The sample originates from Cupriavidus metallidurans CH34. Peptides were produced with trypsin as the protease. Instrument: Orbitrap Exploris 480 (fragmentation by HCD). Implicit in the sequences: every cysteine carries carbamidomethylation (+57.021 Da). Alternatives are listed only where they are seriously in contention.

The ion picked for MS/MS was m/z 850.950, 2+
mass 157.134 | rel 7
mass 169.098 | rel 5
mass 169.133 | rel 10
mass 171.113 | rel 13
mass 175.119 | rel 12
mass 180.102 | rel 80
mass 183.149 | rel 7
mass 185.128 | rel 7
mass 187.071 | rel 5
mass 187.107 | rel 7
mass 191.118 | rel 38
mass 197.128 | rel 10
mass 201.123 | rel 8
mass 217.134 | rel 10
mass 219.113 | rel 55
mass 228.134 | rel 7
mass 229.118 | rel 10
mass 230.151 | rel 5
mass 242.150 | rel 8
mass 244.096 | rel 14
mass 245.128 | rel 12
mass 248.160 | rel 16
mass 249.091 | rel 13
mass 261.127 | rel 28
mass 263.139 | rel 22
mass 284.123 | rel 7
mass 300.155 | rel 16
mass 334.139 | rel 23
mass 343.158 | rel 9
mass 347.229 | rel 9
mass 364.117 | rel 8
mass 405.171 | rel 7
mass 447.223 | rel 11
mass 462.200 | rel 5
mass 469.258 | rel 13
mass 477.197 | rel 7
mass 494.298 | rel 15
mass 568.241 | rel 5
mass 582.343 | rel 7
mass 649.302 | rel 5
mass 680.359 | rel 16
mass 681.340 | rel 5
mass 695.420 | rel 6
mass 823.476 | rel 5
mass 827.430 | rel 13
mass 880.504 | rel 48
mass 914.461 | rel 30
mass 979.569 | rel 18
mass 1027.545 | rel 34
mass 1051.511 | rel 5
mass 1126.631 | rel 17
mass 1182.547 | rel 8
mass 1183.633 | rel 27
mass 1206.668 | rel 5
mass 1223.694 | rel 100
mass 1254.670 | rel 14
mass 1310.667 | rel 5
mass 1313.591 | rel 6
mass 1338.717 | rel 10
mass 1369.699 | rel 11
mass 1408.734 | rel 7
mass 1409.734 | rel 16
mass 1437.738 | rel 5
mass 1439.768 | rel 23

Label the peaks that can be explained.
191.118 is a(2), 219.113 is b(2), 228.134 is int AGV, 230.151 is y(2)-H2O, 248.160 is y(2), 300.155 is int ALD, 334.139 is int FGE, 343.158 is int DAGV, 347.229 is y(3), 447.223 is b(4), 494.298 is y(4), 680.359 is y(6), 827.430 is y(7), 914.461 is y(8), 1027.545 is y(9), 1183.633 is y(11), 1254.670 is y(12), 1369.699 is y(13)

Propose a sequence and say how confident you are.
FALDAGVLSFGEFVTK (99%)

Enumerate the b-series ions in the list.
b2 and b4.

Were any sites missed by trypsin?
No missed sites.